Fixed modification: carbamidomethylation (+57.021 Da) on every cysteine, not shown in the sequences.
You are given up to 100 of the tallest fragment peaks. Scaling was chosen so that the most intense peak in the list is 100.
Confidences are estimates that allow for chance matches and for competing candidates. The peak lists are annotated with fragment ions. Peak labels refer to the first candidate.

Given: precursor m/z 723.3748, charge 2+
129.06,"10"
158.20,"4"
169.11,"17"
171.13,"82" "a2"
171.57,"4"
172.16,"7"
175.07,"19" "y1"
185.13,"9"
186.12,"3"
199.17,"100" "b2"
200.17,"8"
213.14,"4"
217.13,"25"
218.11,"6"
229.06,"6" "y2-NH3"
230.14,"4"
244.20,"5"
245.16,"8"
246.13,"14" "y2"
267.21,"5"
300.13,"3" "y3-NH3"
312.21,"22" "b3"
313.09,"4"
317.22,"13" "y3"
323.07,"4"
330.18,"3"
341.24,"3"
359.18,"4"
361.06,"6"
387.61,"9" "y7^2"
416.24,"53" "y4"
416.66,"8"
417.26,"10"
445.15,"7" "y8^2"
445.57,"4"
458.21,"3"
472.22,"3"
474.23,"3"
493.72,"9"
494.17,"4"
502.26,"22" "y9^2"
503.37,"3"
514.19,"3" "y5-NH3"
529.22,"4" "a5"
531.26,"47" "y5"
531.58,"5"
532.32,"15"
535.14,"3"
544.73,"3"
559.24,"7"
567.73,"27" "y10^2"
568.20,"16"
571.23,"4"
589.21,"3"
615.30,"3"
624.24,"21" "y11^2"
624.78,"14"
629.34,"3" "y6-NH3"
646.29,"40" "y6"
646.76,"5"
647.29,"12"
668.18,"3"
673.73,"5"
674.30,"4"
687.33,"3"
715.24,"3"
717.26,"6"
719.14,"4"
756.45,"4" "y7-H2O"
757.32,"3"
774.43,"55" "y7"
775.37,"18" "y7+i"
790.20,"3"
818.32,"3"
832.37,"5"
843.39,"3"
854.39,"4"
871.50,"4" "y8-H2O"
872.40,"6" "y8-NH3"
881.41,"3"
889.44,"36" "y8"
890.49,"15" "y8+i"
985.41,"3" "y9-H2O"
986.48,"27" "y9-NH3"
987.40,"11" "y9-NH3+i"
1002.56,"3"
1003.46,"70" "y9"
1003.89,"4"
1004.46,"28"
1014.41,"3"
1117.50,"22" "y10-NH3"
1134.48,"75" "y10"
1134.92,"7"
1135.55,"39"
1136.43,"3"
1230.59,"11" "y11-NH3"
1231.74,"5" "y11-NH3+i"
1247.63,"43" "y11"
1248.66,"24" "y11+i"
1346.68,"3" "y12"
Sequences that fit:
- VVIMNDKDDVAAR: secure
Formula: C60H104N18O21S
Calculated mass: 1444.7344 Da
Precursor error: +0.4 ppm
Explained intensity: 69%
Cleavages seen: 12 of 12
Source protein: Rhodanese domain-containing protein (CHLRE_05g247450v5, A0A2K3DS48)
Measured neutral mass: 1444.735 Da

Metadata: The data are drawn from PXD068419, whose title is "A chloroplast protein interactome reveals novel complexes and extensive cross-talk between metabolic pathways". The sample is from Chlamydomonas reinhardtii. Cryo-ground cells, digitonin solubilization, anti-FLAG magnetic bead pull-down with 3xFLAG peptide elution, short SDS-PAGE, in-gel trypsin digestion; nanoLC C18 30-min gradient, Orbitrap Fusion Lumos DDA positive mode, HCD ion-trap MS2. Experimental condition: material: cells; genotype: expressing Venus-3xFLAG-tagged chloroplast protein; treatment: anti-FLAG affinity purification; medium: TP medium, air bubbling, 150 umol photons m-2 s-1 light; extract: FLAG pull-down eluate, in-gel tryptic digest. Proteins were cut into peptides with trypsin. Instrument | Orbitrap Fusion Lumos. Fragments were measured at unit resolution, so match them within 0.5 m/z.